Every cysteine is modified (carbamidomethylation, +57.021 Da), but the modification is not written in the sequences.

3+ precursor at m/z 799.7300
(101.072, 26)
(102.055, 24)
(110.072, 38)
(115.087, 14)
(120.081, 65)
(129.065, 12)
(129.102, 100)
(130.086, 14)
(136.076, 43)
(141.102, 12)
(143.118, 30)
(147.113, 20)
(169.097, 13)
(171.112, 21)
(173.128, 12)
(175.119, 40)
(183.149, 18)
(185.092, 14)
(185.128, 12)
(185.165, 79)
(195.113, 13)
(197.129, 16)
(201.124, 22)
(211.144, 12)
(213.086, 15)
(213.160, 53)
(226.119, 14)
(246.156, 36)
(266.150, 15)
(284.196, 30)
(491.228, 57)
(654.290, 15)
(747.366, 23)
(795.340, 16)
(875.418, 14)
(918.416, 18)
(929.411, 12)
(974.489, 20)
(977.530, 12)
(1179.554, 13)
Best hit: VIAVADDFCKVHLFQYPCSK
Assignment confidence: 0.90
Other possibilities: none close
Modified residues: only the fixed ones | Elemental formula: C109H165N27O30S2 | Calculated mass: 2396.1657 Da | Precursor mass error: +1.0 ppm | Explained intensity: 61% | Source protein: Echinoderm microtubule-associated protein-like 4 (EML4, Q9HC35) | Observed mass: 2396.168 Da | Order not fixed by the main ion series: V1-I2, V4-V11, H12-L13, F14-Q15, P17-S19
Fragment assignments:
m/z 147.11: y1
m/z 491.23: y4
m/z 654.29: y5
m/z 929.41: y7
m/z 1179.55: y9
m/z 213.16: b2
m/z 284.20: b3
m/z 129.10: y1-H2O
m/z 130.09: y1-NH3
m/z 185.17: a2
m/z 143.12: internal-AV-CO
m/z 171.11: internal-AV
m/z 185.13: internal-IA
m/z 101.07: imm Q
m/z 110.07: imm H
m/z 120.08: imm F
m/z 136.08: imm Y

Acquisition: Sample organism: Homo sapiens. Experimental condition: material: peripheral blood mononuclear cells; treatment: inflammatory stimulation plus dexamethasone; extract: nuclear proteins; method: Q Exactive LC-MS/MS. Proteolysis: trypsin. Method used for fragmentation: HCD.